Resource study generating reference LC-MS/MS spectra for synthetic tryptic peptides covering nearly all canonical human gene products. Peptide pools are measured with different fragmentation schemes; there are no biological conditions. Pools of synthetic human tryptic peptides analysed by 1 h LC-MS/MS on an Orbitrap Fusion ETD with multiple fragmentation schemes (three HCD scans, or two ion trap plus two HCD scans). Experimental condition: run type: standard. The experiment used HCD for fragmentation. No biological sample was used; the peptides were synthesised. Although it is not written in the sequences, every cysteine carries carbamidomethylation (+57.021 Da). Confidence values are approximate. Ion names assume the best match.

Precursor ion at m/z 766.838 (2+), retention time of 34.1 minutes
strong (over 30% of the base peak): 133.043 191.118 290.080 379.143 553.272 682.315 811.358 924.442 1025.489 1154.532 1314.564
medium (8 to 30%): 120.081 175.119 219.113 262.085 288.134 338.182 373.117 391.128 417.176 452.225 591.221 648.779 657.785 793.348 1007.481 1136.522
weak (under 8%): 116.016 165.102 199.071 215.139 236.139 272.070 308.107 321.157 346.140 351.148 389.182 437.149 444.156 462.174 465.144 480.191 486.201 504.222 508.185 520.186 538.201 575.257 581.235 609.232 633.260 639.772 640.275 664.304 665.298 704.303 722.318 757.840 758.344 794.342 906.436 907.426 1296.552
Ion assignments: 120.081 is Imm-F; 133.043 is Imm-C(cam); 175.119 is y(1); 191.118 is a(2); 215.139 is internal TL; 219.113 is b(2); 262.085 is internal CE-CO; 272.070 is internal CE-H2O; 290.080 is internal CE; 308.107 is internal FC; 321.157 is y(2)-NH3; 338.182 is y(2); 351.148 is a(3); 373.117 is internal CET-H2O; 379.143 is b(3); 391.128 is internal CET; 437.149 is internal FCE; 452.225 is y(3); 480.191 is a(4); 508.185 is b(4); 553.272 is y(4); 581.235 is a(5); 591.221 is b(5)-H2O; 609.232 is b(5); 648.779 is y(10)-H2O++; 657.785 is y(10)++; 664.304 is y(5)-H2O; 682.315 is y(5); 704.303 is b(6)-H2O; 722.318 is b(6); 757.840 is parent-H2O++; 758.344 is parent-H2O++ iso1; 793.348 is y(6)-H2O; 811.358 is y(6); 906.436 is y(7)-H2O; 924.442 is y(7); 1007.481 is y(8)-H2O; 1025.489 is y(8); 1136.522 is y(9)-H2O; 1154.532 is y(9); 1296.552 is y(10)-H2O; 1314.564 is y(10)
Peptide call: AFCETLEETNYR (99%)
Formula: C65H97N17O24S
Matched intensity: 91%
Observed mass: 1531.661 Da